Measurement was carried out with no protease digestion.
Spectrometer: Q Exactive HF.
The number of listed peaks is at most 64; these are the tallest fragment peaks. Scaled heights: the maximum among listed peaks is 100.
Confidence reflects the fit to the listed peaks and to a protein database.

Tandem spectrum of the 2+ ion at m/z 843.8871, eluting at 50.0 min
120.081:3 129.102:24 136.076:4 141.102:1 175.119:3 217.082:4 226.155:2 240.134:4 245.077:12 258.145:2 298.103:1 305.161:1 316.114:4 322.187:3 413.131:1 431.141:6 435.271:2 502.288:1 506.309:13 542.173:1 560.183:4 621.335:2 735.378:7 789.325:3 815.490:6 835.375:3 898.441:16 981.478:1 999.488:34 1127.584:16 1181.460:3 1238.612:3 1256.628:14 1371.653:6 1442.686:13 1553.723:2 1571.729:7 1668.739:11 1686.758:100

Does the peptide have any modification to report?
No modifications to list.

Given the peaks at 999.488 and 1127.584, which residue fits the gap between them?
It works out to 128.096, which fits lysine (K) (residue mass 128.095).

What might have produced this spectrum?
#1 DEADEKTYNDALFR: almost certain, 99%

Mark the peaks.
120.08 -> immonium F, 136.08 -> immonium Y, 175.12 -> y1, 217.08 -> a2, 240.13 -> internal-EK-H2O, 245.08 -> b2, 258.15 -> internal-EK, 298.10 -> b3-H2O, 305.16 -> y2-NH3, 316.11 -> b3, 322.19 -> y2, 413.13 -> b4-H2O, 431.14 -> b4, 435.27 -> y3, 506.31 -> y4, 542.17 -> b5-H2O, 560.18 -> b5, 621.34 -> y5, 735.38 -> y6, 789.33 -> b7, 835.38 -> p-NH3++, 898.44 -> y7, 981.48 -> y8-H2O, 999.49 -> y8, 1127.58 -> y9, 1181.46 -> b10, 1238.61 -> y10-H2O, 1256.63 -> y10, 1371.65 -> y11, 1442.69 -> y12, 1553.72 -> y13-H2O, 1571.73 -> y13, 1686.76 -> p

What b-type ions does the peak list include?
b2, b3, b4, b5, b7 and b10.

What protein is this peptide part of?
Claudin domain-containing protein 1 (CLDND1, Q9NY35, Homo sapiens), residues 57 to 70.